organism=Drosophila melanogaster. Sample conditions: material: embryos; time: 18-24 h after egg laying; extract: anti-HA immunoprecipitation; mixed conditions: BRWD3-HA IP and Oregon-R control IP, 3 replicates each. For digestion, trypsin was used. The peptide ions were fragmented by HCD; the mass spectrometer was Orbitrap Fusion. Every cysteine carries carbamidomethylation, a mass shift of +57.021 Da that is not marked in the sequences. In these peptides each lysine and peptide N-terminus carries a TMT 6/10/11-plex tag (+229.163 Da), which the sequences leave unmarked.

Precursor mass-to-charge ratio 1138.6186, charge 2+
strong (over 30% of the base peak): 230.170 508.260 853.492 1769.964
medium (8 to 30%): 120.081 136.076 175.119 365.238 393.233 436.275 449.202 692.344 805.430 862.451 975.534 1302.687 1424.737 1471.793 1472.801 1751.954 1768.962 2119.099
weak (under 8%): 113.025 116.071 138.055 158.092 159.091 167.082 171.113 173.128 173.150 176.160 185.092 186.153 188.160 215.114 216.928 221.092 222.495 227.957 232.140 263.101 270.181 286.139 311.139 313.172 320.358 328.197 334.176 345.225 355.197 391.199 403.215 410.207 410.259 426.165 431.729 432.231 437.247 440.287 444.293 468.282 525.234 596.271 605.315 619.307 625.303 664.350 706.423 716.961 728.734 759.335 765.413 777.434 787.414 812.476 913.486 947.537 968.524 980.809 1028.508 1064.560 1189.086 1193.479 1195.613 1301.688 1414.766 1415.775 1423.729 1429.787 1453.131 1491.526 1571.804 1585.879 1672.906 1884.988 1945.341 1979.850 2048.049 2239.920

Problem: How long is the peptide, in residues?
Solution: 18 residues.

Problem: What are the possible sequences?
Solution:
* YDPSIGIYGLDFYVVLGR | very likely, 90%

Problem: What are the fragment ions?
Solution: 120.081: imm(F); 136.076: imm(Y); 158.092: y1-NH3; 167.082: internal-PS-H2O; 171.113: internal-IG; 175.119: y1; 185.092: internal-PS; 215.114: y2-NH3; 221.092: internal-YG; 230.170: intact tag; 232.140: y2; 263.101: internal-DF; 270.181: internal-VLG; 286.139: internal-GLD; 311.139: internal-FY; 328.197: y3-NH3; 334.176: internal-GIY; 345.225: y3; 355.197: internal-PSIG; 365.238: a1; 391.199: internal-GIYG; 393.233: b1; 410.207: internal-FYV; 426.165: internal-DFY; 444.293: y4; 449.202: internal-YGLD; 468.282: internal-PSIGI; 508.260: b2; 525.234: internal-DFYV; 605.315: b3; 664.350: a4; 692.344: b4; 706.423: y6; 777.434: a5; 787.414: b5-H2O; 805.430: b5; 853.492: y7; 862.451: b6; 947.537: a7; 968.524: y8; 975.534: b7; 1195.613: b9; 1301.688: y11; 1414.766: y12; 1423.729: b11; 1424.737: b11 isotope; 1471.793: y13; 1768.962: y16

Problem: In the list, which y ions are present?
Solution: y1, y2, y3, y4, y6, y7, y8, y11, y12, y13 and y16.

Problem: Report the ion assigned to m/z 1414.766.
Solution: The signal at m/z 1414.766 corresponds to y12, namely the last 12 residues (IYGLDFYVVLGR), charge 1+.